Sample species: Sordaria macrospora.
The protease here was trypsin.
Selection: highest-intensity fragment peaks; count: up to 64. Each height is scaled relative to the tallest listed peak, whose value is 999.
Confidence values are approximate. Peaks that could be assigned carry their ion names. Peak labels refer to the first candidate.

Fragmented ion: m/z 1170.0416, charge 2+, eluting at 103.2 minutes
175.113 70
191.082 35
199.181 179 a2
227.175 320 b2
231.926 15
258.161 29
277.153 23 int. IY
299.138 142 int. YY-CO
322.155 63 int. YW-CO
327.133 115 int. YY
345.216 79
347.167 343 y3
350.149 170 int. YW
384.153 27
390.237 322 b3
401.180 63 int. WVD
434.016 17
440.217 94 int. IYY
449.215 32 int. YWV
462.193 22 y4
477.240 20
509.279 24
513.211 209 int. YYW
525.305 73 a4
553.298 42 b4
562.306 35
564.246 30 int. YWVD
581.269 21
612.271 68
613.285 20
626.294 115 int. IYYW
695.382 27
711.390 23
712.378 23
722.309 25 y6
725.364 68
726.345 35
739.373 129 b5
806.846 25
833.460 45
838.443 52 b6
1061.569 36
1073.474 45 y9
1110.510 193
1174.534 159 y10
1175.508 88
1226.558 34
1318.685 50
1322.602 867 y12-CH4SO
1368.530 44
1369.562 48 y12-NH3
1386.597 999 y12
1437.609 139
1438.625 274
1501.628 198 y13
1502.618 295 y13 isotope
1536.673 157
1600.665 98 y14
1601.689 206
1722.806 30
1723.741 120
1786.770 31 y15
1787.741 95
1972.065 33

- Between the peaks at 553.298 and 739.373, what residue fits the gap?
  A difference of 186.075 is observed; it matches tryptophan (W), residue mass 186.079.

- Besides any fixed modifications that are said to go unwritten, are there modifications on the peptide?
  Yes, specifically oxidation on M14.

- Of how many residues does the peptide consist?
  Number of residues: 19.

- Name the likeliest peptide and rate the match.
  LIYYWVDPDTGFFM(ox)LDGDR (prob. 99%)